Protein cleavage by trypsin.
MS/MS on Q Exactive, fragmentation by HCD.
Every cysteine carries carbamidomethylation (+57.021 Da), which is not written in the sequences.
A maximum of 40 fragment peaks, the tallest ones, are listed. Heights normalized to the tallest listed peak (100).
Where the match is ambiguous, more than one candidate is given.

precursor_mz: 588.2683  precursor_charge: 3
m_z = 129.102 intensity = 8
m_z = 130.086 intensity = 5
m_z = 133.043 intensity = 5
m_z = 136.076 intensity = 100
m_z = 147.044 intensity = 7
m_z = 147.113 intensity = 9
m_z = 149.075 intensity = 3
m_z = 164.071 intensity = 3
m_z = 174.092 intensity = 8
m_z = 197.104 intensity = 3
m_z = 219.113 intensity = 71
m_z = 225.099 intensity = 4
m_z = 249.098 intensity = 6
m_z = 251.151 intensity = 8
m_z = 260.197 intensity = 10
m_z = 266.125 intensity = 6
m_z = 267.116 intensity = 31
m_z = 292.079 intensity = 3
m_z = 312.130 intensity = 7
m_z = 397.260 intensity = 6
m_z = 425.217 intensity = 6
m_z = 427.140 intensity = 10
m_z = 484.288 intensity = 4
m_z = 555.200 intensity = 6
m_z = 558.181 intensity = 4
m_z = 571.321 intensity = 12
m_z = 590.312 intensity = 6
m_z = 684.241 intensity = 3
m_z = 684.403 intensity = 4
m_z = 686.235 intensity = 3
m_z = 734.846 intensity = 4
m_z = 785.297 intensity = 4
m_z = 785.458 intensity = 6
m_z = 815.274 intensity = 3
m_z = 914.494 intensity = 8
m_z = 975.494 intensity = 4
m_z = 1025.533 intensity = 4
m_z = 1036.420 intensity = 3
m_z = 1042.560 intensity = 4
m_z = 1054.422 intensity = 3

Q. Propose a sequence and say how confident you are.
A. YMCEHQETISSHLK [99%]

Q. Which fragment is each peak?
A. y1 at 147.113 | y2 at 260.197 | y3 at 397.260 | y4 at 484.288 | y5 at 571.321 | y6 at 684.403 | y7 at 785.458 | y8 at 914.494 | y9 at 1042.560 | y10++ at 590.312 | y12++ at 734.846 | y1-H2O at 129.102 | y1-NH3 at 130.086 | y9-NH3 at 1025.533 | a2 at 267.116 | SH-CO internal at 197.104 | SH internal at 225.099 | HL internal at 251.151 | HQ internal at 266.125 | MC internal at 292.079 | SSH internal at 312.130 | ISSH internal at 425.217 | CEH internal at 427.140 | CEHQ internal at 555.200 | MCEH internal at 558.181 | immonium C(cam) at 133.043 | immonium Y at 136.076

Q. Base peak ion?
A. m/z 136.076 is due to immonium Y, that is, the immonium ion of tyrosine.

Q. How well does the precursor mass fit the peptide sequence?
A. Calc. m/z 588.2678, error +0.9 ppm.